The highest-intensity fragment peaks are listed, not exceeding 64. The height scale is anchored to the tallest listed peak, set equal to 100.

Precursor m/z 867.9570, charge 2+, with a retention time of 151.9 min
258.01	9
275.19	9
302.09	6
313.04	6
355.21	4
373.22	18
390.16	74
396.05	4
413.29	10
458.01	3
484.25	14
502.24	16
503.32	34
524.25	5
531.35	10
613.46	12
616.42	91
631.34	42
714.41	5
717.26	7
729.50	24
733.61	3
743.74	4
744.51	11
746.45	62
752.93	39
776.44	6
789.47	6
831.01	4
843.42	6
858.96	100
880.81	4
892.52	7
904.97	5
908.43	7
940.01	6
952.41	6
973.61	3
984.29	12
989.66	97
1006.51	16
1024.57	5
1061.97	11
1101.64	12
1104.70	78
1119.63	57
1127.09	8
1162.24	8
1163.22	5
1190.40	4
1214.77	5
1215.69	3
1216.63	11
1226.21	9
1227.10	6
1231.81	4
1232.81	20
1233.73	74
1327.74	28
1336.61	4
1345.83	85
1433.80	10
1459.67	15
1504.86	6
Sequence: MVASLEDPYILINEK, 0.99
Formula: C78H127N17O25S
Calculated mass: 1733.8910 Da
Mass error: +4.9 ppm
Share of listed intensity explained: 83%
Bonds covered: 11 of 14
Order taken from the database: M1-V2, S4-L5, E14-K15
Fragment ions:
258.01	9 (?)
275.19	9 (?)
302.09	6 (b3)
313.04	6 (?)
355.21	4 (?)
373.22	18 (y3-NH3)
390.16	74 (y3)
396.05	4 (?)
413.29	10 (?)
458.01	3 (?)
484.25	14 (b5-H2O)
502.24	16 (b5)
503.32	34 (y4)
524.25	5 (?)
531.35	10 (?)
613.46	12 (b6-H2O)
616.42	91 (y5)
631.34	42 (b6)
714.41	5 (?)
717.26	7 (?)
729.50	24 (y6)
733.61	3 (?)
743.74	4 (?)
744.51	11 (?)
746.45	62 (b7)
752.93	39 (y13^2)
776.44	6 (?)
789.47	6 (?)
831.01	4 (?)
843.42	6 (b8)
858.96	100 (precursor-H2O^2)
880.81	4 (?)
892.52	7 (y7)
904.97	5 (?)
908.43	7 (?)
940.01	6 (?)
952.41	6 (?)
973.61	3 (?)
984.29	12 (?)
989.66	97 (y8)
1006.51	16 (b9)
1024.57	5 (?)
1061.97	11 (?)
1101.64	12 (b10-H2O)
1104.70	78 (y9)
1119.63	57 (b10)
1127.09	8 (?)
1162.24	8 (?)
1163.22	5 (?)
1190.40	4 (?)
1214.77	5 (b11-H2O)
1215.69	3 (?)
1216.63	11 (y10-NH3)
1226.21	9 (?)
1227.10	6 (?)
1231.81	4 (?)
1232.81	20 (b11)
1233.73	74 (y10)
1327.74	28 (b12-H2O)
1336.61	4 (?)
1345.83	85 (b12)
1433.80	10 (y12)
1459.67	15 (b13)
1504.86	6 (y13)

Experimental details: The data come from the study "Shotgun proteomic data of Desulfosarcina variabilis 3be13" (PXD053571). Organism(s): Desulfosarcina variabilis str. Montpellier. Conditions of this sample: strain: 3be13; material: cell pellet. Protease: trypsin. Measured on Bruker Daltonics amaZon series. MS2 resolution: low (0.5 m/z tolerance).